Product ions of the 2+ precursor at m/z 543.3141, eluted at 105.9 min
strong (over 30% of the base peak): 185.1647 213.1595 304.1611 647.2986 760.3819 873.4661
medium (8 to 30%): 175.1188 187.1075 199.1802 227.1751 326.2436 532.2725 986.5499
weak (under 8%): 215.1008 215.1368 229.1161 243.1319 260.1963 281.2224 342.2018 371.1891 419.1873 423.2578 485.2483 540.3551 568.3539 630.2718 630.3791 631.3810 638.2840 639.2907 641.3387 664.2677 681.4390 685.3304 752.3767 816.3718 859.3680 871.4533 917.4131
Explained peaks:
175.1188 → y1
304.1611 → y2
419.1873 → y3
532.2725 → y4
647.2986 → y5
760.3819 → y6
873.4661 → y7
986.5499 → y8
213.1595 → b2
326.2436 → b3
630.2718 → y5-NH3
185.1647 → a2
199.1802 → internal LI-CO
227.1751 → internal LI
229.1161 → internal ID
342.2018 → internal IID
Leading candidate: VLIIDIDER
Probability: 0.99
Formula: C48H84N12O16; Theoretical neutral mass: 1084.6128 Da; Explained intensity: 86%; Bond coverage: 8 of 8; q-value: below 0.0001; Protein: N(4)-bis(aminopropyl)spermidine synthase (bpsA, O67635); Residues: 180-188; Species: Aquifex aeolicus; Measured neutral mass: 1084.614 Da; Order not shown by the fragments: none

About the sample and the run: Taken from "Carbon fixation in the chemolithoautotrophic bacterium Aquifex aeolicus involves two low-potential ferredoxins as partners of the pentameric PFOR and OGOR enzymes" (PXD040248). The origin of the sample is Aquifex aeolicus. Sample conditions: strain: VF5; material: cells; medium: SME mineral medium with thiosulfate under H2/CO2; time: late exponential phase; extract: total protein extract (5% SDS), S-Trap digestion. Proteins were digested with trypsin. Fragment spectra were generated by HCD and measured on Q Exactive.